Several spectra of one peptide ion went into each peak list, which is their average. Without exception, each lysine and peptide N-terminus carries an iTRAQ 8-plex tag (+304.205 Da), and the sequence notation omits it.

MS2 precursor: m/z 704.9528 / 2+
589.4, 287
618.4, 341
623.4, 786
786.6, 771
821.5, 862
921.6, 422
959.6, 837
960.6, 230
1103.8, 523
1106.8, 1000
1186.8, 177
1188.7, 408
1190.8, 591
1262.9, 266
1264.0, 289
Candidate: AIVVVGDK
Confidence: 85%
Calculated mass: 1407.8911 Da; Intensity explained: 31%; Protein: Small ribosomal subunit protein uS5c (rps5, P93014); Location: 171-178; Organism: Arabidopsis thaliana; Residues the ladder does not order: A1-V3, G6-K8
Ions assigned:
  623.4 y(3)
  786.6 b(5)
  821.5 y(5)

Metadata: Taxonomy: Arabidopsis thaliana. These are CID spectra. The fragment scans are low resolution (about ±0.5 m/z).